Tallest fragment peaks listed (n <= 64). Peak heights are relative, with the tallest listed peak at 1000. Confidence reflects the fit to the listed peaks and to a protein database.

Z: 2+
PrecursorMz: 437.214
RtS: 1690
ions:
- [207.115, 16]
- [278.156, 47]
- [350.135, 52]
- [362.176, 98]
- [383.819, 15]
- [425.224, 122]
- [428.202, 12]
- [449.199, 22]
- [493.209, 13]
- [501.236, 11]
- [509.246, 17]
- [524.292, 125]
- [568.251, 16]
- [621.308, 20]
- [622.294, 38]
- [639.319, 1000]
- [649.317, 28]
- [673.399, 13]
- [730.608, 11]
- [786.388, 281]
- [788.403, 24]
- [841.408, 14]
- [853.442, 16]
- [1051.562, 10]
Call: SFDVFMK
Confidence in the match: 99%
Alternative assignments: -
Modified residues: none | Monoisotopic mass: 872.4102 Da | Bond coverage: 5 of 6 | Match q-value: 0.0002 | Precursor neutral mass: 872.413 Da | Order not shown by the fragments: M6-K7
Marked peaks: a2 (207.115) | y2 (278.156) | b3 (350.135) | y3 (425.224) | parent-H2O(2+) (428.202) | b4 (449.199) | y4 (524.292) | y5-H2O (621.308) | y5-NH3 (622.294) | y5 (639.319) | y6 (786.388)

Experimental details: Organism of origin: Phytophthora nicotianae. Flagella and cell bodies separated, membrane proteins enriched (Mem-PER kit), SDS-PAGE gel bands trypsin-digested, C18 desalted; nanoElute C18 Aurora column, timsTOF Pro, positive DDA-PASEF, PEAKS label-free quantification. The sample: material: zoospore flagella membrane fraction; time: zoospore stage; medium: V8 liquid medium, then 2% water agar for 7 days, zoospores released in water; extract: membrane-enriched (Mem-PER), SDS-PAGE gel band in-gel tryptic digest. Digestion was done with trypsin. The experiment used timsTOF Pro as its mass spectrometer.